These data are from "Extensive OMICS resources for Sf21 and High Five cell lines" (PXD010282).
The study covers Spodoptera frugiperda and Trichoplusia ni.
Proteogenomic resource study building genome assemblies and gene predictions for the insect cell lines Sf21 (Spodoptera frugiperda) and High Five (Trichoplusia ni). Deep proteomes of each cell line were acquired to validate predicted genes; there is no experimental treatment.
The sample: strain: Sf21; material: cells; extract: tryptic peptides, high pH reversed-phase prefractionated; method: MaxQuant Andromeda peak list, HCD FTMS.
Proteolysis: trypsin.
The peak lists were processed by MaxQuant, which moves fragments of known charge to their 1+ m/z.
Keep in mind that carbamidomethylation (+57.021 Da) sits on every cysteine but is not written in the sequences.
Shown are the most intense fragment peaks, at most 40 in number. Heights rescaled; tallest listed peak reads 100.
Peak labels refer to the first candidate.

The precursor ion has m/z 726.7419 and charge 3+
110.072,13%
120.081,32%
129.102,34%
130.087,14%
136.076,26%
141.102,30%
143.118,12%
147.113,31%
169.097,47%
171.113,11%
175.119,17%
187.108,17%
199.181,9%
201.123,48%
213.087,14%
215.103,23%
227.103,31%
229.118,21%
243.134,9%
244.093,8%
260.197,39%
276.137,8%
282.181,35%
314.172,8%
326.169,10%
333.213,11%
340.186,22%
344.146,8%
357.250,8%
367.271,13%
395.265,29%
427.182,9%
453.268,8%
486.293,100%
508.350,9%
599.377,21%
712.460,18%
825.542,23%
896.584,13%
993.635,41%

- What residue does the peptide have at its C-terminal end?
  K = lysine.

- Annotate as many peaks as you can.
  147.113,y1
260.197,y2
486.293,y4
599.377,y5
712.460,y6
825.542,y7
896.584,y8
993.635,y9
215.103,b2
314.172,b3
129.102,y1-18
130.087,y1-17
187.108,a2
282.181,int PAL
326.169,int PEV
340.186,int IPE
344.146,int DVE
395.265,int PALI
453.268,int IIPE
508.350,int PALII

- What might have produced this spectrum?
  VDVEM[+15.9949]KPEVAAPALIIPEIK
Conf.: 99%

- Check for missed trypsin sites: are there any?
  It has none.

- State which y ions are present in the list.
  y1, y2, y4, y5, y6, y7, y8 and y9.

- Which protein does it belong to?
  Serine/threonine-protein phosphatase 4 regulatory subunit 2 (LOC118267653, A0A9R0EIX6, Spodoptera frugiperda), residues 276 to 295; it is shared, with other genes numbering 1.

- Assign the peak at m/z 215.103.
  The peak at m/z 215.103 is assigned to b2, which represents the first 2 residues (VD), charge 1+.